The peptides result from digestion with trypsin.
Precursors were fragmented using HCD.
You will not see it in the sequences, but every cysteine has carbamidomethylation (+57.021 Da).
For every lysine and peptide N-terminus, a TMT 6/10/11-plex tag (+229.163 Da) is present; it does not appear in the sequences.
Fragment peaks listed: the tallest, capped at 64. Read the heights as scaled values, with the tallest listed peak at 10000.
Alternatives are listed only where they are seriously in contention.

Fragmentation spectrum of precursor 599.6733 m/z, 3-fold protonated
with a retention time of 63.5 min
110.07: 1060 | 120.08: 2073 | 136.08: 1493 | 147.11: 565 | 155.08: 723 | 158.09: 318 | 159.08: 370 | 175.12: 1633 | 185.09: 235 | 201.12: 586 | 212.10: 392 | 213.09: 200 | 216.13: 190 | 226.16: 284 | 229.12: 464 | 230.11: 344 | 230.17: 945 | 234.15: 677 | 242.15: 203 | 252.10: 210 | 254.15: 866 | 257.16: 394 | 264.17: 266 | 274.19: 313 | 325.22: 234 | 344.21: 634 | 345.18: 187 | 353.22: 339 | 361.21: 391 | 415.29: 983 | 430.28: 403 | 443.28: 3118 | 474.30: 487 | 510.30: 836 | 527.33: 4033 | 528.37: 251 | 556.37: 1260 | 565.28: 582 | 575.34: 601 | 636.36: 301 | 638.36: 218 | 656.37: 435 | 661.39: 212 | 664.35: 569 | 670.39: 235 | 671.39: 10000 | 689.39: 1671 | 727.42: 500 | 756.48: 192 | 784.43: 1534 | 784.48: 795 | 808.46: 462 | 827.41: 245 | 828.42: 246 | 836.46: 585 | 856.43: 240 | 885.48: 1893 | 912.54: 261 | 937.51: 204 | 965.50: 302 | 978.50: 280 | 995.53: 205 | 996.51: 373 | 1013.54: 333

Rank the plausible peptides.
GGVIDIQTGAEPGVVR - 99%

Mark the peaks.
ion	m/z
y1+	175.12
y2+	274.19
y4+	430.28
y5+	527.33
y5++	264.17
y6+	656.37
y7+	727.42
y8+	784.43
y9+	885.48
y10+	1013.54
b2+	344.21
b3+	443.28
b4+	556.37
b5+	671.39
b6+	784.48
b7+	912.54
y1-NH3+	158.09
y2-NH3+	257.16
y5-NH3+	510.30
y6-H2O+	638.36
y10-H2O+	995.53
y10-NH3+	996.51
a3+	415.29
a4+	528.37
a6+	756.48
int. PG	155.08
int. TG	159.08
int. ID-CO	201.12
int. QT-H2O	212.10
int. ID	229.12
int. QT	230.11
int. IQ	242.15
int. PGV	254.15
int. PGVV	353.22
cleaved tag	230.17